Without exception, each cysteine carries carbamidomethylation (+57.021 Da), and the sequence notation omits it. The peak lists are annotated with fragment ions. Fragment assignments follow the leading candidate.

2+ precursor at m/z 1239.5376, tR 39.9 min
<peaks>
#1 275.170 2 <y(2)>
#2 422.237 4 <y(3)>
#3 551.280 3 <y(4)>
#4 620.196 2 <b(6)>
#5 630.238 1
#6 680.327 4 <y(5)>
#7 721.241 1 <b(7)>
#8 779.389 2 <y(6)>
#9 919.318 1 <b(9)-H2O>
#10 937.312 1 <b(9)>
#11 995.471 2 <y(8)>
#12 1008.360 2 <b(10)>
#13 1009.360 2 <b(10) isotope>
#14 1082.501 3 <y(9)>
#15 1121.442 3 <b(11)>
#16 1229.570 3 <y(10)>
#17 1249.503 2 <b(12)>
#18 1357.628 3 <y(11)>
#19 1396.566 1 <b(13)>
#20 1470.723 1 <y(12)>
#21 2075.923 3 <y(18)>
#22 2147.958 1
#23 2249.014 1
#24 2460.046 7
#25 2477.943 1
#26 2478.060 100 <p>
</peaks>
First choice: DDTAGCTSEALQFSSEVEEFQK
Est. probability: 99%
Theoretical neutral mass: 2477.0540 Da | Mass error: +2.7 ppm | Matched intensity: 92% | Bond coverage: 14 of 21 | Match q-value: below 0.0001 | Observed mass: 2477.061 Da | Order taken from the database: D1-A4, G5-C6, S8-E9, S15-E16, Q21-K22

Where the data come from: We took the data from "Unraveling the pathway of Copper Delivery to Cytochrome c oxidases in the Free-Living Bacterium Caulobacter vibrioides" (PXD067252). The sample was taken from Caulobacter vibrioides NA1000. Protein cleavage by trypsin. Instrument | timsTOF Pro.